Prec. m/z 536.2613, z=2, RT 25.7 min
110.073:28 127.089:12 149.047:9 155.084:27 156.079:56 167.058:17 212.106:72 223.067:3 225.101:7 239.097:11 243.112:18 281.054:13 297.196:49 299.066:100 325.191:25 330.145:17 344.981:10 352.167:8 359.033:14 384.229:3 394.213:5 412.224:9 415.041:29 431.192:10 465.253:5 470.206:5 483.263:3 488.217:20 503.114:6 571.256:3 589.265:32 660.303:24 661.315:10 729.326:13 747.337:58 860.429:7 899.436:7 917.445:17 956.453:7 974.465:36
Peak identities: 110.073 imm(H) | 127.089 a2 | 155.084 b2 | 156.079 y1 | 212.106 b3 | 225.101 y2-H2O | 243.112 y2 | 297.196 a4 | 325.191 b4 | 330.145 y3 | 384.229 a5 | 394.213 b5-H2O | 412.224 b5 | 431.192 y4 | 465.253 b6-H2O | 470.206 y5-H2O | 483.263 b6 | 488.217 y5 | 571.256 y6-H2O | 589.265 y6 | 660.303 y7 | 729.326 y8-H2O | 747.337 y8 | 860.429 y9 | 899.436 y10-H2O | 917.445 y10 | 956.453 y11-H2O | 974.465 y11
Candidate sequences:
- PGGLSATGTSSH (confident)
Modifications: none; Elemental formula: C43H70N14O18; Theoretical neutral mass: 1070.4993 Da; Precursor error: +8.2 ppm; Backbone bonds with an ion: 11 of 11; Source protein: Fc receptor-like protein 3 (FCRL3, Q96P31); Measured neutral mass: 1070.508 Da

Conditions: Taxon: Homo sapiens. Fragmentation was done with HCD.